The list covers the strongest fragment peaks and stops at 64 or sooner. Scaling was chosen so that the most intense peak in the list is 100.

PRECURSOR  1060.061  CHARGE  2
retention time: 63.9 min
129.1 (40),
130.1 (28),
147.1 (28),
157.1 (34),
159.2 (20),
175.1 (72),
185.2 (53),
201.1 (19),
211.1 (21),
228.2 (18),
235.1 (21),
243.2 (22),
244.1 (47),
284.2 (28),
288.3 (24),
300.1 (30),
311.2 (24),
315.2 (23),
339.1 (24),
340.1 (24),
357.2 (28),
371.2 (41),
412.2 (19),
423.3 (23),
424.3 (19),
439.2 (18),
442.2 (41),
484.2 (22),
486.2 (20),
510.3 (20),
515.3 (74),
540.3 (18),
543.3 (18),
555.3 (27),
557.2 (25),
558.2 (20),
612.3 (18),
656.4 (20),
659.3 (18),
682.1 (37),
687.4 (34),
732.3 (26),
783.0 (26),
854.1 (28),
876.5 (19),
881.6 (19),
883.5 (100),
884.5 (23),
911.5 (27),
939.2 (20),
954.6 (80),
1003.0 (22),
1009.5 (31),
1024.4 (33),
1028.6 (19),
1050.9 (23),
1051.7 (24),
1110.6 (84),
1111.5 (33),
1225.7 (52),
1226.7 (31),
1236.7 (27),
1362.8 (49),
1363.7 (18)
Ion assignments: 175.1 [y1], 288.3 [y2], 515.3 [y4], 687.4 [y6], 883.5 [y8], 954.6 [y9], 1110.6 [y11], 1225.7 [y12], 1362.8 [y13], 682.1 [y13^2+], 783.0 [y15^2+], 854.1 [y17^2+], 911.5 [y18^2+], 1024.4 [y20^2+], 185.2 [b2], 484.2 [b5], 555.3 [b6], 656.4 [b7], 1009.5 [b10], 1236.7 [b13], 612.3 [y5-H2O], 876.5 [b9-H2O], 157.1 [a2 or y1-H2O], 1050.9 [precursor-H2O^2+], 884.5 [y8 M+1], 1111.5 [y11 M+1], 1226.7 [y12 M+1], 1363.7 [y13 M+1]
Candidate: ALIDAATTHDGVAPVGDQVLR (confidence 99%)
Modified residues: none
Intensity explained: 56%
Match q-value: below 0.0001
From protein: Mycothiol acetyltransferase (mshD, A4ZHT6)
Residues: 20-40
Taxon: Mycolicibacterium smegmatis

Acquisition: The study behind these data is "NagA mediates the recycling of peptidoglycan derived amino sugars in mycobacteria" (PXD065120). The sample was prepared from Mycolicibacterium smegmatis. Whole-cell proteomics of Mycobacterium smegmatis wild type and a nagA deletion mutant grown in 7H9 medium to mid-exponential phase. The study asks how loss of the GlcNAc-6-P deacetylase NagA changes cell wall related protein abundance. Proteins were subjected to digestion with trypsin. Measurements were performed with Orbitrap Fusion as the instrument. Fragment tolerance: 0.5 m/z.